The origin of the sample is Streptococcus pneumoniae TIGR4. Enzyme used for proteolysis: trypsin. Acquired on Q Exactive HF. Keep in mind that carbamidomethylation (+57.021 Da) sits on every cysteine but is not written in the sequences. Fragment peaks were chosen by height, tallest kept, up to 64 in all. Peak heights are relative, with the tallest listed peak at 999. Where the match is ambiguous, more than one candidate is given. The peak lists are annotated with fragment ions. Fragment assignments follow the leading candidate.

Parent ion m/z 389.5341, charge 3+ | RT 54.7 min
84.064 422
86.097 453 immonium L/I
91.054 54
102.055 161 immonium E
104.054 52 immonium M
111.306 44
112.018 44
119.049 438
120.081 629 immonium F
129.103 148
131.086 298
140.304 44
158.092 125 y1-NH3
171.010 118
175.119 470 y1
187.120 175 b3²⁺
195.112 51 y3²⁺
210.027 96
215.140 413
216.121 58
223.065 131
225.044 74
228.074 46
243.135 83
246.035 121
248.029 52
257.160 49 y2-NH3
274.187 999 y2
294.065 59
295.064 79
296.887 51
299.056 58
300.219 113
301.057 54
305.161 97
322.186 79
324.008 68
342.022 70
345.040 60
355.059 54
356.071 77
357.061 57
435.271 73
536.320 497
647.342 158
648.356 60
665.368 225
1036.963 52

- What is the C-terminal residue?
  R, that is, arginine.

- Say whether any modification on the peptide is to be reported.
  None to report.

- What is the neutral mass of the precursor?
  The value is 1165.580 Da, the product of (m/z − 1.00728) and 3.

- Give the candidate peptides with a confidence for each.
  KLMEEFDVR
Reliability: 0.98

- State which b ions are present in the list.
  b3.

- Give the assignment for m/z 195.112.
  At m/z 195.112 the ion is y3²⁺, which denotes the last 3 residues (DVR), charge 2+.

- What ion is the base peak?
  m/z 274.187 is identified as y2, representing the last 2 residues (VR), charge 1+.